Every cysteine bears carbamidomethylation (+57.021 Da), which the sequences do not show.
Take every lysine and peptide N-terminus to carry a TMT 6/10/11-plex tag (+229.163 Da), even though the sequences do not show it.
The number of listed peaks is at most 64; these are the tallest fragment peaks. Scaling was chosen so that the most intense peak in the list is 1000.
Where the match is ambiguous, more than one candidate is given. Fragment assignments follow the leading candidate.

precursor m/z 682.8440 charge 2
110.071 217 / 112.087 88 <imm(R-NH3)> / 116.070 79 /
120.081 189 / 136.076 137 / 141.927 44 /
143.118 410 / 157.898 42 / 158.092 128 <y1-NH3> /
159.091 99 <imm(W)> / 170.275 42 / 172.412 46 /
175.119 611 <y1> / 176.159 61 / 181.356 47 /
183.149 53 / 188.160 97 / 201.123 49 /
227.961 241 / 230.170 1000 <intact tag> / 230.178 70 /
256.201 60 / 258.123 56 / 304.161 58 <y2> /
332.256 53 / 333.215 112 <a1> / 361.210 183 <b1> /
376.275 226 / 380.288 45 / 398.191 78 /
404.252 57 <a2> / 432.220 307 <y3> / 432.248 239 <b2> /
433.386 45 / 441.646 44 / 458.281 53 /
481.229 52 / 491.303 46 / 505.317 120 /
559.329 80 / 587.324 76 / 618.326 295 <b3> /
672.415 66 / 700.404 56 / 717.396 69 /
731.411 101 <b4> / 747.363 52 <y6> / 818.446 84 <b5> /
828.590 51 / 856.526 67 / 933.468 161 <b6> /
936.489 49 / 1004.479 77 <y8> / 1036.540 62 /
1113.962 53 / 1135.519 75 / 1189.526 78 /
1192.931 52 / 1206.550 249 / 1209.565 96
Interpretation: MAWLSDQER, 0.99
Precursor mass error: -1.7 ppm; Intensity explained: 48%; Backbone bonds with an ion: 8 of 8; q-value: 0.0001; Protein match: ATPase family AAA domain-containing protein 3A homolog (bor, Q9VEX6); Location: 575-583; Precursor neutral mass: 1363.673 Da; Residues whose order the peaks leave open: none

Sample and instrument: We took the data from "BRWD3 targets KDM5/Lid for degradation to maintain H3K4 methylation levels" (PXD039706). Sample from Drosophila melanogaster. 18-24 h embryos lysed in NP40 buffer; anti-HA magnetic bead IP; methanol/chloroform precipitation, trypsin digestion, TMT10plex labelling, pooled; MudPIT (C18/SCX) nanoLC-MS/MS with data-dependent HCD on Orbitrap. Conditions of this sample: material: embryos; time: 18-24 h after egg laying; extract: anti-HA immunoprecipitation; mixed conditions: BRWD3-HA IP and Oregon-R control IP, 3 replicates each. The protease used was trypsin. Acquisition: HCD on Orbitrap Fusion.